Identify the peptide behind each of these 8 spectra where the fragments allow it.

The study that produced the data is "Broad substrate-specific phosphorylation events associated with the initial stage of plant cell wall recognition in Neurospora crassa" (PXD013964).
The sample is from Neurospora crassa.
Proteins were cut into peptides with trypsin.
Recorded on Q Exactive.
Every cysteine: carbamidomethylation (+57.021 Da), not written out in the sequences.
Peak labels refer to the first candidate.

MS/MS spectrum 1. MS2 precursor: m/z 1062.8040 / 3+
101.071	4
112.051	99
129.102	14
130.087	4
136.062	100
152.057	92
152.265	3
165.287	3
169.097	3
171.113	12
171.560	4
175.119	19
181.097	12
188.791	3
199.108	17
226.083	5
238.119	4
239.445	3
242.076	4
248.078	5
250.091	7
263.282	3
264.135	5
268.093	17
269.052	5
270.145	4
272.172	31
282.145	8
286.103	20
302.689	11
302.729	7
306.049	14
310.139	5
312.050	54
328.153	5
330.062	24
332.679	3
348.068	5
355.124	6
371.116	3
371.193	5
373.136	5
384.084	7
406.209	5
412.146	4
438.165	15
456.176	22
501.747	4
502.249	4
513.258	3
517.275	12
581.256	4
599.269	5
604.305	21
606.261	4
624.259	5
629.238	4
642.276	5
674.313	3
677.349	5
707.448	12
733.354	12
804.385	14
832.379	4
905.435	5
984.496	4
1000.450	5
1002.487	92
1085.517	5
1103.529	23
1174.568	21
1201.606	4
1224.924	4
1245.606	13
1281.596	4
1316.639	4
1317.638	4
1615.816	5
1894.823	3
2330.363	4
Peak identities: 175.119 y1 +R; 517.275 y5; 604.305 y6 +S; 733.354 y7 +E; 804.385 y8 +A; 905.435 y9 +T; 1002.487 y10 +P; 501.747 y10^2; 1103.529 y11 +T; 1174.568 y12 +A; 1245.606 y13 +A; 1316.639 y14 +A; 1615.816 y17 +PTT; 269.052 b2 +S[+79.9663]T; 384.084 b3 +D; 1085.517 y11-18; 286.103 b3-98; 373.136 b4-98; 642.276 b7-98; 270.145 internal-TPA; 310.139 internal-PTE-18; 328.153 internal-PTE; 371.193 internal-PTTA; 101.071 imm. Q; 502.249 y10^2+i; 1317.638 y14+i
Peptide matches:
  S[+79.9663]TDSTPAPTESTTSQPTTAAATPTAESGPSTR [medium]
  ST[+79.9663]DSTPAPTESTTSQPTTAAATPTAESGPSTR [very low]
  STDST[+79.9663]PAPTESTTSQPTTAAATPTAESGPSTR [very low]
These differ only in where the modification sits.
From protein: Myb-like domain-containing protein (NCU07543, Q7S305)

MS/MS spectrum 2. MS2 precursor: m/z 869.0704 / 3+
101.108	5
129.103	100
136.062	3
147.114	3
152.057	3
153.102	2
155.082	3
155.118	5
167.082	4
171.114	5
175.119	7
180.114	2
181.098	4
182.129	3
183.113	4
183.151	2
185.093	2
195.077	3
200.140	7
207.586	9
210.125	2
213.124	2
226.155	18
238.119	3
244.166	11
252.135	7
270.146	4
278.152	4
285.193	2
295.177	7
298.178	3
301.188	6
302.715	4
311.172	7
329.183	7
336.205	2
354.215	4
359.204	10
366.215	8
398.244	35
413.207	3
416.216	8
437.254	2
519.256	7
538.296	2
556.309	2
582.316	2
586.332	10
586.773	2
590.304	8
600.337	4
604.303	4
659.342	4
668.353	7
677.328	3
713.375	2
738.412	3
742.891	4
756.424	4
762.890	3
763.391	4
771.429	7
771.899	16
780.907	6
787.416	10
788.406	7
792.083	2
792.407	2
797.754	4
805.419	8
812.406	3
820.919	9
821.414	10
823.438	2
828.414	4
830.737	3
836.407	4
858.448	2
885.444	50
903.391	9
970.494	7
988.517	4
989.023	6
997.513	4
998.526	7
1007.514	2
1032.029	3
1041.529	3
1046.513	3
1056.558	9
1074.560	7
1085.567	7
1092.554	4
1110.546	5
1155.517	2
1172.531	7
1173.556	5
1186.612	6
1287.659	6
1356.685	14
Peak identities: 147.114 y1 +K; 244.166 y2 +P; 301.188 y3 +G; 398.244 y4 +P; 903.391 y9; 1172.531 y12 +PTA; 586.773 y12^2; 200.140 b2 +KA; 329.183 b3 +E; 416.216 b4 +S; 713.375 b7 +PLS; 828.414 b8 +D; 970.494 b10 +AA; 1041.529 b11 +A; 129.103 y1-18; 226.155 y2-18; 805.419 y9-98; 1074.560 y12-98; 1155.517 y12-17; 1046.513 y22-98^2; 182.129 b2-18; 183.113 b2-17; 311.172 b3-18; 1110.546 b12-98; 604.303 b13-98^2; 668.353 b14-98^2; 101.108 a1; 836.407 parent-98^3; 252.135 internal-PGP; 270.146 internal-PTA; 298.178 internal-SPL; 413.207 internal-PLSD
Peptide matches:
  KAESPLSDAAAS[+79.9663]PKPTAPGPSS[+79.9663]PGPK [low]
  KAESPLSDAAAS[+79.9663]PKPT[+79.9663]APGPSSPGPK [very low]
  KAESPLSDAAAS[+79.9663]PKPTAPGPS[+79.9663]SPGPK [very low]
These differ only in where the modification sits.
From protein: S-adenosyl-L-methionine-dependent methyltransferase (NCU08988, Q7S2Y1)

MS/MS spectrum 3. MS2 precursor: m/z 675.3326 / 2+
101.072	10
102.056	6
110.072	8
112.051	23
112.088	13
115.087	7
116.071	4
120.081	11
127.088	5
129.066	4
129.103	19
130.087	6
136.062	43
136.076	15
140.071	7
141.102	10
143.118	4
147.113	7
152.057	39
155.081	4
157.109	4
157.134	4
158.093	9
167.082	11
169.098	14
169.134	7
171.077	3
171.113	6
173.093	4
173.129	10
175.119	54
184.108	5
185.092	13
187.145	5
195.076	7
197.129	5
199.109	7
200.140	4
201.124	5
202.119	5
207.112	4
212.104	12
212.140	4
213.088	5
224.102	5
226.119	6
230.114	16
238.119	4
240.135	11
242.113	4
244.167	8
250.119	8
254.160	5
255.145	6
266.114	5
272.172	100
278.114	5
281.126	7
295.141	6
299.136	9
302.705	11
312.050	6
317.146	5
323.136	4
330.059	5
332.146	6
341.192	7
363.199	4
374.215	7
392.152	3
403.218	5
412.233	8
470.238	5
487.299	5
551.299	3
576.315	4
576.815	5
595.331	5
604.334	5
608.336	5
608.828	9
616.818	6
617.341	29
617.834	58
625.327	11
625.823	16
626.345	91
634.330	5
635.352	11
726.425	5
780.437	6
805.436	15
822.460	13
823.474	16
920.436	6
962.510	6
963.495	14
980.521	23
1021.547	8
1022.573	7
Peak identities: 175.119 y1 +R; 272.172 y2 +P; 920.436 y7; 230.114 b2 +QT; 317.146 b3 +S; 626.345 b6 +LPV; 157.109 y1-18; 158.093 y1-17; 254.160 y2-18; 255.145 y2-17; 341.192 y3-98; 470.238 y4-98; 822.460 y7-98; 1022.573 y9-98; 212.104 b2-18; 213.088 b2-17; 299.136 b3-18; 608.336 b6-18; 980.521 b9-98; 101.072 a1; 202.119 a2; 102.056 imm. E; 112.088 imm. R-17
Peptide matches:
  QTSLPVRES[+79.9663]PR [high]
From protein: JmjC domain-containing protein (dmm-1, Q1K4Y2)

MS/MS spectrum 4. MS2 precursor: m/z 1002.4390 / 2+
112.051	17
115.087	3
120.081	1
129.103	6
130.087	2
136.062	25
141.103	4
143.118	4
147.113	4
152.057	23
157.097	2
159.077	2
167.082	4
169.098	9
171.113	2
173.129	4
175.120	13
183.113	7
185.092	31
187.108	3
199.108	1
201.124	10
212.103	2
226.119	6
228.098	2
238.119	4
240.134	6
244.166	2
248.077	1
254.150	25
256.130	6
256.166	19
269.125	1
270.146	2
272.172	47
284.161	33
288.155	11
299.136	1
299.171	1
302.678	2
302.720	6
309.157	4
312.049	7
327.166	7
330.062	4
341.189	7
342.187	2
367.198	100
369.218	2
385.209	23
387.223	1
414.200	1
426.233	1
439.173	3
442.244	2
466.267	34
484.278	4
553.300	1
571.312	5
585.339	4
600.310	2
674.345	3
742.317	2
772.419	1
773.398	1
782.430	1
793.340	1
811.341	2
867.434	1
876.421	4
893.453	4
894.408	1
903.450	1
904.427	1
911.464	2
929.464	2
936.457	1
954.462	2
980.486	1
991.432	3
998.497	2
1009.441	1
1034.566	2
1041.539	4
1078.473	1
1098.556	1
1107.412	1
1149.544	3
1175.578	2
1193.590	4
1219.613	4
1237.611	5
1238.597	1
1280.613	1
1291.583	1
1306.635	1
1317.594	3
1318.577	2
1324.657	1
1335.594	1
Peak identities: 175.120 y1 +R; 272.172 y2 +P; 439.173 y3 +S[+79.9663]; 742.317 y6 +TTT; 185.092 b2 +[+42.0106]-AA; 284.161 b3 +V; 385.209 b4 +T; 484.278 b5 +V; 571.312 b6 +S; 341.189 y3-98; 442.244 y4-98; 811.341 y7-18; 929.464 y9-98; 1009.441 y9-18; 1335.594 y13-98; 167.082 b2-18; 367.198 b4-18; 466.267 b5-18; 553.300 b6-18; 157.097 a2; 256.166 a3; 141.103 internal-PA-28; 143.118 internal-AV-28; 169.098 internal-PA; 171.113 internal-AV; 173.129 internal-VT-28; 183.113 internal-VT-18; 187.108 internal-VS; 199.108 internal-PT; 201.124 internal-VT; 238.119 internal-SPA-18; 240.134 internal-PAA; 256.130 internal-SPA; 270.146 internal-TVS-18; 288.155 internal-TVS; 327.166 internal-SPAA; 387.223 internal-VTVS
Peptide matches:
  [+42.0106]-AAVTVSPAAS[+79.9663]PTSTTTS[+79.9663]PR [low]
  [+42.0106]-AAVTVSPAASPTS[+79.9663]TTTS[+79.9663]PR [low]
These differ only in where the modification sits.
From protein: Chitin synthase activator (NCU09322, V5IRJ9)

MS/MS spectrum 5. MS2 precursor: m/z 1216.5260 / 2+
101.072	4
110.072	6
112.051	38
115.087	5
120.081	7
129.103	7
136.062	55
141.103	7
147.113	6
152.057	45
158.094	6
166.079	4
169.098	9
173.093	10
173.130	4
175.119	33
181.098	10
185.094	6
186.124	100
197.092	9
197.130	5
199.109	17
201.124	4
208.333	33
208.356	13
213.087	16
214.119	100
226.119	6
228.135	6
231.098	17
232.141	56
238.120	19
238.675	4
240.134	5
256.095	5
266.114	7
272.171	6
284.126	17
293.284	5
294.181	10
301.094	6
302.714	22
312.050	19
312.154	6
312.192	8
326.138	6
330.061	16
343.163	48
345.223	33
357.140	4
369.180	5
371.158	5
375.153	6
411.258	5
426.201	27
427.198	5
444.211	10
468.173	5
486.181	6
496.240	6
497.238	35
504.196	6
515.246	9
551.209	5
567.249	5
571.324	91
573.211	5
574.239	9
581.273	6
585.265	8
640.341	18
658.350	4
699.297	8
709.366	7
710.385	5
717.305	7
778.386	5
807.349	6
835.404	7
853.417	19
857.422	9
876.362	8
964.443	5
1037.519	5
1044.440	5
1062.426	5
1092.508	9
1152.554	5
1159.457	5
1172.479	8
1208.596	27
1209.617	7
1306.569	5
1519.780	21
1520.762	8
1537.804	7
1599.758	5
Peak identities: 175.119 y1 +R; 232.141 y2 +G; 345.223 y3 +L; 571.324 y5 +PE; 214.119 b2 +NV; 343.163 b3 +E; 444.211 b4 +T; 515.246 b5 +A; 717.305 b7 +SD; 158.094 y1-17; 640.341 y6-98; 807.349 y7-98; 1306.569 y12-98; 197.092 b2-17; 326.138 b3-17; 426.201 b4-18; 497.238 b5-18; 699.297 b7-18; 186.124 a2; 173.093 internal-TA; 181.098 internal-PT-18; 185.094 internal-DP-28; 199.109 internal-PT; 213.087 internal-DP; 228.135 internal-VQ; 231.098 internal-ET; 294.181 internal-PTI-18; 312.192 internal-PTI; 371.158 internal-ASDP; 375.153 internal-TASD; 411.258 internal-PTIV; 101.072 imm. Q
Peptide matches:
  NVETASDPTIVQQGSS[+79.9663]S[+79.9663]PELGR [low]
  NVETASDPTIVQQGS[+79.9663]SS[+79.9663]PELGR [low]
  NVETASDPTIVQQGS[+79.9663]S[+79.9663]SPELGR [very low]
These differ only in where the modification sits.
From protein: Uncharacterized protein (NCU01283, V5IMD1)

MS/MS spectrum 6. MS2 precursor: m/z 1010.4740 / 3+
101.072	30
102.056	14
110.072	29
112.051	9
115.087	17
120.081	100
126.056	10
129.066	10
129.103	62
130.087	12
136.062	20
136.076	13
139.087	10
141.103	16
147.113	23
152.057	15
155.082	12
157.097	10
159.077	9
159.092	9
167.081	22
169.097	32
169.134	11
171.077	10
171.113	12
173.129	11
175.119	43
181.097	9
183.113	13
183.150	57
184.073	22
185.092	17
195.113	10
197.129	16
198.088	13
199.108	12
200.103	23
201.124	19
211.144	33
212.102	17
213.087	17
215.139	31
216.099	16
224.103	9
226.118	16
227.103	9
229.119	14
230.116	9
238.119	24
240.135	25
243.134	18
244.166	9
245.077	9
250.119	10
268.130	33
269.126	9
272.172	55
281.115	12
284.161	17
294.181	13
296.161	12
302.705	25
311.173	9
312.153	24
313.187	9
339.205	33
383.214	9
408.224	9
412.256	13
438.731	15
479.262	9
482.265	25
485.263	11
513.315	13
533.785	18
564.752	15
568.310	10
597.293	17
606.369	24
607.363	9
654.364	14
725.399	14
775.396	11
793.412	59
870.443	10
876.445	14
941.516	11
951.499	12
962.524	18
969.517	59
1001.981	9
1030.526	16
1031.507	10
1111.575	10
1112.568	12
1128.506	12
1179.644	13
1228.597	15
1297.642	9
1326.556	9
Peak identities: 147.113 y1 +K; 294.181 y2 +F; 482.265 y4 +ST; 597.293 y5 +D; 793.412 y7 +PV; 1128.506 y10 +PGT[+79.9663]; 564.752 y10^2; 969.517 b9; 485.263 b9^2; 533.785 b10^2 +P; 1179.644 b11 +I; 654.364 b12^2 +Q; 129.103 y1-18; 130.087 y1-17; 775.396 y7-18; 876.445 y8-98; 438.731 y8-98^2; 1030.526 y10-98; 141.103 b3-18^2; 951.499 b9-18; 212.102 internal-SAA-18; 230.116 internal-SAA; 240.135 internal-AAP; 339.205 internal-PIQ; 568.310 internal-PIQSAA; 101.072 imm. Q; 102.056 imm. E; 110.072 imm. H; 120.081 imm. F
Peptide matches:
  KLGHSEFGLPIQSAAPST[+79.9663]PGT[+79.9663]PVDSTFK [low]
  KLGHSEFGLPIQSAAPS[+79.9663]TPGT[+79.9663]PVDSTFK [low]
These differ only in where the modification sits.
From protein: Acetyl-CoA carboxylase (NCU08535, Q7SBL5)

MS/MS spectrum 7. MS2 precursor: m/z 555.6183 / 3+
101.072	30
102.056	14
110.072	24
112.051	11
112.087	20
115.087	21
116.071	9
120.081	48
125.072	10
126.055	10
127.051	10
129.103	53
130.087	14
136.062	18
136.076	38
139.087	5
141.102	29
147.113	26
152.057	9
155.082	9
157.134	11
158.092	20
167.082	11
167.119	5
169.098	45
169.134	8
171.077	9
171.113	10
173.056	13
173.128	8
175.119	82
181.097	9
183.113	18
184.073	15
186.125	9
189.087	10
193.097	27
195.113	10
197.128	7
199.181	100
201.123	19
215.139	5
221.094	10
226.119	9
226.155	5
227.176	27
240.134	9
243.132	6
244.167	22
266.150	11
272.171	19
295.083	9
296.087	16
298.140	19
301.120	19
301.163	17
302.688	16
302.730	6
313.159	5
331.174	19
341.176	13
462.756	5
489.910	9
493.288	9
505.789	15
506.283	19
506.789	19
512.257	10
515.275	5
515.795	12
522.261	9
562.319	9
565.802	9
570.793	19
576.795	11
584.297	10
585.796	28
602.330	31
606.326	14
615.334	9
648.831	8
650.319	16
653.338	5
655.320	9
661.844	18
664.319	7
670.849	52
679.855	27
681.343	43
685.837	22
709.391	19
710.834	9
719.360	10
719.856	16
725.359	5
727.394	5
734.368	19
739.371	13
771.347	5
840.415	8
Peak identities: 175.119 y1 +R; 602.330 y6; 655.320 y12^2; 227.176 b2 +LI; 158.092 y1-17; 462.756 y9-98^2; 606.326 y12-98^2; 670.849 y13-98^2; 710.834 y13-18^2; 727.394 y14-98^2; 199.181 a2; 102.056 imm. E; 112.087 imm. R-17
Peptide matches:
  LIEVTSPRS[+79.9663]PSTAAR [medium]
  LIEVT[+79.9663]SPRSPSTAAR [very low]
These differ only in where the modification sits.
From protein: Uncharacterized protein (NCU04661, Q7S3B3)

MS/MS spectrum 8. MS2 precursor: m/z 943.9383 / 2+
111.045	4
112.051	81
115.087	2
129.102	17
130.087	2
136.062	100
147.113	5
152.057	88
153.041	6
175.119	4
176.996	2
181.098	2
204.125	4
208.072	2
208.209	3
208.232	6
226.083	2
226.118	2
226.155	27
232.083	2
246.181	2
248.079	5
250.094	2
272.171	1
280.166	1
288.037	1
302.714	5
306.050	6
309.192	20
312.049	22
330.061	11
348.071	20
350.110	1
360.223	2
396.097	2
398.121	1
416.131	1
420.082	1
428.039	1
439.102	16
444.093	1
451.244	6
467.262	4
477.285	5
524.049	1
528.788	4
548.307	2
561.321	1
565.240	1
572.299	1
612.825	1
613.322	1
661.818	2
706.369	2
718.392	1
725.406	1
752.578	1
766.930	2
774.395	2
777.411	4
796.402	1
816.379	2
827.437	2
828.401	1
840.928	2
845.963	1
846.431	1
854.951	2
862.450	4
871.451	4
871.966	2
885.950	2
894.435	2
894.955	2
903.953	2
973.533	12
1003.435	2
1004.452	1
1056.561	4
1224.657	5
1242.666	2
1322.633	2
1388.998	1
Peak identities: 147.113 y1 +K; 246.181 y2 +V; 360.223 y3 +N; 548.307 y5 +ST; 706.369 y7 +GT; 777.411 y8 +A; 973.533 y10 +PV; 1322.633 y13 +PAT[+79.9663]; 661.818 y13^2; 774.395 y15^2 +PK; 565.240 b5; 129.102 y1-18; 130.087 y1-17; 1056.561 y11-98; 528.788 y11-98^2; 1224.657 y13-98; 612.825 y13-98^2; 725.406 y15-98^2; 467.262 b5-98; 894.955 parent-98^2; 613.322 y13-98^2+i
Peptide matches:
  T[+79.9663]GTPKPAT[+79.9663]PVAGTSTNVK [low]
  TGT[+79.9663]PKPAT[+79.9663]PVAGTSTNVK [very low]
These differ only in where the modification sits.
From protein: Ubiquitin fusion degradation protein (NCU06856, Q1K8J9)